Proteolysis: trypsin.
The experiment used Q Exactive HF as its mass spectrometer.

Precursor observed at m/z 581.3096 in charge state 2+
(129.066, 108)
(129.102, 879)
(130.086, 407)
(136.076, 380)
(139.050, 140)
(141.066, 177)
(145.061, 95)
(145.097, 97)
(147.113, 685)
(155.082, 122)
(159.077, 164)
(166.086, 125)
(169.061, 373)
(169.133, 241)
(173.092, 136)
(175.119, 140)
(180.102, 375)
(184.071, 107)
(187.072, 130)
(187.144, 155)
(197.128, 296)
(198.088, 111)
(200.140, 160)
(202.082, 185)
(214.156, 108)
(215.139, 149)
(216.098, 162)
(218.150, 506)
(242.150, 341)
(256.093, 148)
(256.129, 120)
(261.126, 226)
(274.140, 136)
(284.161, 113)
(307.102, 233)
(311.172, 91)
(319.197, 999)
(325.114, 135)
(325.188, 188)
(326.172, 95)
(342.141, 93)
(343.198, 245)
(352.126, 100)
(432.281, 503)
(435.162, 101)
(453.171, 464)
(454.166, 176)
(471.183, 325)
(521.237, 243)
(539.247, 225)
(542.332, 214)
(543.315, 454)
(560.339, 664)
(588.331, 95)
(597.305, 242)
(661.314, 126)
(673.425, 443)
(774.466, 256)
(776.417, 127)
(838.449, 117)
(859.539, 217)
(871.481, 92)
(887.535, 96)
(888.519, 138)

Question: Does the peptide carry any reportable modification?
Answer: No, there is none to report.

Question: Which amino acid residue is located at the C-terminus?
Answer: K, lysine.

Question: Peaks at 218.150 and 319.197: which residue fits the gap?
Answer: The two peaks differ by 101.047; this matches threonine (T), residue mass 101.048.

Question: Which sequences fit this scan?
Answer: EGSNTIQITAK (confidence 0.99)

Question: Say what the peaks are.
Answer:
y1-H2O: 129.10
y1-NH3: 130.09
internal GS: 145.06
internal TA-CO: 145.10
y1: 147.11
internal TA-H2O: 155.08
a2: 159.08
b2-H2O: 169.06
internal TA: 173.09
internal SN-H2O: 184.07
b2: 187.07
internal TI-CO: 187.14
internal TI-H2O: 197.13
internal NT-H2O: 198.09
y2-H2O: 200.14
internal SN: 202.08
internal IQ-CO: 214.16
internal TI: 215.14
internal NT: 216.10
y2: 218.15
internal IQ: 242.15
b3-H2O: 256.09
y3: 319.20
internal TIQ-H2O: 325.19
internal TIQ: 343.20
y4: 432.28
b5-H2O: 471.18
y5-H2O: 542.33
y5-NH3: 543.32
y5: 560.34
y6: 673.43
y7: 774.47
y8-NH3: 871.48
y8: 888.52

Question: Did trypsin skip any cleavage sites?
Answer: No, none.

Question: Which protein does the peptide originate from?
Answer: Beta-hexosaminidase (CNMCM8927_004736, A0AAN6BRQ1, Aspergillus lentulus), residues 366 to 376; the same sequence is also encoded elsewhere (other genes: 3).

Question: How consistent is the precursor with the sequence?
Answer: The calculated m/z equals 581.3091; accordingly, the error equals +0.8 ppm.